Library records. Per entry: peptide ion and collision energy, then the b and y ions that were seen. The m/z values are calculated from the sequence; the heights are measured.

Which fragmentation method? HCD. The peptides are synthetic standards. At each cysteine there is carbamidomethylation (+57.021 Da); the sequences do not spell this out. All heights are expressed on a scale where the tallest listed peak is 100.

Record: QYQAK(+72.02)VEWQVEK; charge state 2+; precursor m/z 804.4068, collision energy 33
147.113 ... 52 "y1"
276.155 ... 33 "y2"
292.129 ... 44 "b2"
375.224 ... 48 "y3"
420.188 ... 28 "b3"
491.225 ... 15 "b4"
503.282 ... 36 "y4"
689.362 ... 62 "y5"
691.341 ... 9 "b5"
818.404 ... 73 "y6"
917.473 ... 100 "y7"
1117.589 ... 51 "y8"
1188.626 ... 68 "y9"
1316.684 ... 27 "y10"

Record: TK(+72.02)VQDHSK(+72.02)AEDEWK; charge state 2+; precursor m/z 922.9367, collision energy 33
147.113 ... 26 "y1"
302.171 ... 100 "b2"
333.192 ... 40 "y2"
401.239 ... 41 "b3"
462.235 ... 21 "y3"
529.298 ... 10 "b4"
692.323 ... 14 "b11++"
772.355 ... 38 "y12++"
777.341 ... 18 "y6"
781.384 ... 20 "b6"
977.457 ... 12 "y7"
1064.490 ... 29 "y8"
1068.532 ... 13 "b8"
1139.569 ... 16 "b9"
1201.548 ... 29 "y9"
1268.612 ... 11 "b10"
1316.575 ... 23 "y10"
1383.639 ... 31 "b11"
1444.634 ... 19 "y11"
1512.681 ... 38 "b12"
1543.702 ... 29 "y12"

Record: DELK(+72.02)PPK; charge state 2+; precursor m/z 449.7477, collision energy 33
147.113 ... 7 "y1"
244.166 ... 24 "y2"
245.077 ... 26 "b2"
327.713 ... 1 "y5++"
341.218 ... 100 "y3"
358.161 ... 1 "b3"
541.334 ... 22 "y4"
654.419 ... 9 "y5"

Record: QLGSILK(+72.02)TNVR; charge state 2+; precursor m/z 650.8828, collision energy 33
175.119 ... 11 "y1"
242.150 ... 10 "b2"
274.187 ... 3 "y2"
299.171 ... 4 "b3"
345.201 ... 1 "y5++"
386.203 ... 3 "b4"
388.230 ... 6 "y3"
401.743 ... 4 "y6++"
489.278 ... 32 "y4"
499.287 ... 1 "b5"
689.394 ... 52 "y5"
802.478 ... 77 "y6"
915.562 ... 24 "y7"
1002.594 ... 17 "y8"
1059.616 ... 100 "y9"
1172.700 ... 9 "y10"

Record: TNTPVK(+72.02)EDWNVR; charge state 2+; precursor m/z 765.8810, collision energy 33
175.119 ... 9 "y1"
216.098 ... 47 "b2"
274.187 ... 4 "y2"
317.146 ... 13 "b3"
357.195 ... 1 "b6++"
388.230 ... 6 "y3"
414.198 ... 1 "b4"
509.751 ... 5 "y7++"
513.267 ... 1 "b5"
559.285 ... 4 "y8++"
572.269 ... 1 "b9++"
574.310 ... 31 "y4"
607.812 ... 40 "y9++"
658.336 ... 9 "y10++"
689.337 ... 20 "y5"
818.379 ... 41 "y6"
1018.495 ... 66 "y7"
1117.564 ... 25 "y8"
1143.532 ... 2 "b9"
1214.616 ... 100 "y9"
1315.664 ... 13 "y10"

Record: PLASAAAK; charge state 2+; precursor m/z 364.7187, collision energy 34
147.113 ... 2 "y1"
211.144 ... 13 "b2"
218.150 ... 4 "y2"
282.181 ... 5 "b3"
518.293 ... 100 "y6"
631.377 ... 78 "y7"

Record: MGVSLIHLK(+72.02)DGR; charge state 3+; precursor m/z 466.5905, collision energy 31
175.119 ... 36 "y1"
189.069 ... 37 "b2"
232.140 ... 54 "y2"
288.138 ... 15 "b3"
347.167 ... 13 "y3"
375.170 ... 3 "b4"
399.217 ... 59 "y6++"
455.759 ... 30 "y7++"
488.254 ... 7 "b5"
512.301 ... 30 "y8++"
547.283 ... 43 "y4"
555.817 ... 52 "y9++"
601.338 ... 2 "b6"
605.351 ... 19 "y10++"
633.862 ... 100 "y11++"
660.367 ... 50 "y5"
738.397 ... 2 "b7"
797.426 ... 81 "y6"
910.510 ... 39 "y7"
1023.595 ... 4 "y8"
1110.627 ... 2 "y9"

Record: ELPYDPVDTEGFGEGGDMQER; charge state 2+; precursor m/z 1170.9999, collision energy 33
175.119 ... 52 "y1"
243.134 ... 36 "b2"
304.162 ... 28 "y2"
563.261 ... 42 "y4"
792.331 ... 66 "y7"
978.395 ... 92 "y9"
1182.484 ... 85 "y11"
1412.575 ... 91 "y13"
1527.602 ... 97 "y14"
1723.723 ... 100 "y16"

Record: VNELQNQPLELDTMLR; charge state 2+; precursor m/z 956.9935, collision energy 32
175.119 ... 17 "y1"
214.119 ... 32 "b2"
288.203 ... 5 "y2"
343.161 ... 52 "b3"
419.243 ... 4 "y3"
456.245 ... 15 "b4"
520.291 ... 19 "y4"
584.304 ... 6 "b5"
635.318 ... 13 "y5"
665.345 ... 1 "y11++"
698.347 ... 5 "b6"
748.402 ... 18 "y6"
826.405 ... 8 "b7"
877.445 ... 13 "y7"
990.529 ... 6 "y8"
1036.542 ... 1 "b9"
1087.582 ... 100 "y9"
1165.585 ... 1 "b10"
1215.640 ... 14 "y10"
1278.669 ... 1 "b11"
1329.683 ... 28 "y11"
1457.742 ... 11 "y12"
1570.826 ... 3 "y13"
1625.784 ... 1 "b14"

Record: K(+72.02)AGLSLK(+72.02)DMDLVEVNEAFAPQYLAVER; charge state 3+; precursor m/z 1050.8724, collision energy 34
175.119 ... 32 "y1"
272.160 ... 2 "b2"
304.162 ... 1 "y2"
329.182 ... 5 "b3"
403.230 ... 2 "y3"
442.266 ... 4 "b4"
474.267 ... 3 "y4"
529.298 ... 1 "b5"
587.351 ... 1 "y5"
642.382 ... 2 "b6"
658.842 ... 2 "b11++"
957.525 ... 2 "b8"
975.526 ... 22 "y8"
1046.563 ... 11 "y9"
1088.566 ... 100 "b9"
1193.631 ... 14 "y10"
1203.593 ... 6 "b10"
1264.668 ... 4 "y11"
1316.677 ... 3 "b11"
1339.175 ... 2 "b23++"
1393.711 ... 3 "y12"
1415.745 ... 2 "b12"
1507.754 ... 3 "y13"

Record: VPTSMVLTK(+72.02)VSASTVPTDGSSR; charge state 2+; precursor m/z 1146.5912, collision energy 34
175.119 ... 39 "y1"
197.128 ... 13 "b2"
298.176 ... 50 "b3"
349.183 ... 6 "y3"
385.208 ... 8 "b4"
406.204 ... 76 "y4"
516.249 ... 56 "b5"
615.317 ... 21 "b6"
719.332 ... 100 "y7"
728.401 ... 10 "b7"
818.400 ... 11 "y8"
919.448 ... 14 "y9"
1006.480 ... 21 "y10"
1029.565 ... 13 "b9"
1077.517 ... 26 "y11"
1164.549 ... 82 "y12"
1263.618 ... 57 "y13"
1463.734 ... 29 "y14"
1564.781 ... 41 "y15"
1677.865 ... 22 "y16"
1776.934 ... 9 "y17"

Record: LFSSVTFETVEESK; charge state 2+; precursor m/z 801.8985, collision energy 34
147.113 ... 11 "y1"
234.145 ... 22 "y2"
261.160 ... 59 "b2"
348.192 ... 10 "b3"
363.187 ... 14 "y3"
435.224 ... 3 "b4"
492.230 ... 37 "y4"
591.298 ... 20 "y5"
692.346 ... 36 "y6"
821.389 ... 31 "y7"
968.457 ... 41 "y8"
1069.505 ... 100 "y9"
1168.573 ... 22 "y10"
1255.605 ... 21 "y11"
1342.637 ... 54 "y12"
1489.706 ... 4 "y13"

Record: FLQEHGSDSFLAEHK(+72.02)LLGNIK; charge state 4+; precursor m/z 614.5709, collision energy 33
147.113 ... 68 "y1"
260.197 ... 32 "y2"
261.160 ... 44 "b2"
374.240 ... 14 "y3"
431.261 ... 63 "y4"
497.806 ... 72 "y8++"
501.220 ... 10 "b9++"
518.261 ... 5 "b4"
544.345 ... 53 "y5"
562.327 ... 7 "y9++"
597.846 ... 65 "y10++"
646.674 ... 72 "y17+++"
654.388 ... 48 "y11++"
657.429 ... 75 "y6"
689.688 ... 15 "y18+++"
712.341 ... 6 "b6"
727.922 ... 19 "y12++"
732.375 ... 32 "y19+++"
732.695 ... 22 "b19+++"
770.069 ... 60 "y20+++"
770.390 ... 100 "b20+++"
771.438 ... 29 "y13++"
828.951 ... 9 "y14++"
857.545 ... 67 "y7"
872.467 ... 21 "y15++"
899.923 ... 14 "b15++"
900.978 ... 70 "y16++"
914.400 ... 7 "b8"
969.508 ... 34 "y17++"
994.604 ... 57 "y8"
1001.432 ... 33 "b9"
1034.029 ... 8 "y18++"
1123.647 ... 24 "y9"
1148.501 ... 10 "b10"
1194.684 ... 32 "y10"
1307.768 ... 8 "y11"

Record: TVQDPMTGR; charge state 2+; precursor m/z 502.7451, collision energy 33
175.119 ... 13 "y1"
201.123 ... 15 "b2"
232.140 ... 3 "y2"
281.144 ... 12 "y5++"
329.182 ... 2 "b3"
333.188 ... 6 "y3"
444.209 ... 1 "b4"
464.229 ... 3 "y4"
561.281 ... 100 "y5"
676.308 ... 14 "y6"
804.367 ... 36 "y7"
903.435 ... 1 "y8"